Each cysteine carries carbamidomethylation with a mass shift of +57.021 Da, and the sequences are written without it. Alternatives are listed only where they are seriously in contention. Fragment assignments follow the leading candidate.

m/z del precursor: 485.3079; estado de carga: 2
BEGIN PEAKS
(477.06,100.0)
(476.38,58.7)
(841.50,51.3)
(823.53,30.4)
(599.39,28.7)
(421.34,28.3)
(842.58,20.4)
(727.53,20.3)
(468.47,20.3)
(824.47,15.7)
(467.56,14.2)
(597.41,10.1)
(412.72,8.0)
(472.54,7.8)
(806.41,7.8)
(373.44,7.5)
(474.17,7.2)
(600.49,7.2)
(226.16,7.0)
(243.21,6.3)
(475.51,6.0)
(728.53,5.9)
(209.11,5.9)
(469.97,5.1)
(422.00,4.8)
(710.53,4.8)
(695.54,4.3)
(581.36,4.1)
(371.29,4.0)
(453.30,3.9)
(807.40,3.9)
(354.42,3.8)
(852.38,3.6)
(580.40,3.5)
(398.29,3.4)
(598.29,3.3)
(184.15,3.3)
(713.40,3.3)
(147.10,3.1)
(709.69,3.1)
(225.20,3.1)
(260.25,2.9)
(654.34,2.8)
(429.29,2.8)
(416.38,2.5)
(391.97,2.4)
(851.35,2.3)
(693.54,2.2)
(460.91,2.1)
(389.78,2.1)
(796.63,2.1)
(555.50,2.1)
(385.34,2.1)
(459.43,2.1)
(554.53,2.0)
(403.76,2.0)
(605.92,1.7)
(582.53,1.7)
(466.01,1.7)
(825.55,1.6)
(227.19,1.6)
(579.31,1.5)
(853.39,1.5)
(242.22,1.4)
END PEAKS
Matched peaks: 147.10 -> y1 +K; 260.25 -> y2 +L; 373.44 -> y3 +L; 599.39 -> y5 +PE; 727.53 -> y6 +K; 841.50 -> y7 +N; 421.34 -> y7²⁺; 371.29 -> b3 +KNK; 468.47 -> b4 +P; 597.41 -> b5 +E; 823.53 -> b7 +LL; 242.22 -> y2-H2O; 581.36 -> y5-H2O; 225.20 -> b2-H2O; 226.16 -> b2-NH3; 580.40 -> b5-NH3; 693.54 -> b6-NH3; 476.38 -> precursor-H2O²⁺; 582.53 -> y5-H2O+i; 598.29 -> b5+i; 600.49 -> y5+i; 728.53 -> y6+i; 824.47 -> b7+i; 842.58 -> y7+i
Interpretation: KNKPELLK (confidence 0.99)
Elemental formula: C44H80N12O12
Mass error: -0.6 ppm
Explained intensity: 58%
Cleavages seen: 7 of 7
Protein match: Probable glutathione S-transferase GSTF2 (GSTF2, O82451)
Location: 78-85
Observed mass: 968.601 Da

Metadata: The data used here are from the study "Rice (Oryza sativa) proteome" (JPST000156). Sample species: Oryza sativa. The sample: material: undifferentiated cultured cells; extract: tryptic digest. The digest was prepared with trypsin. Instrument used: LTQ Orbitrap. Fragment masses are of low resolution, good to about 0.5 m/z.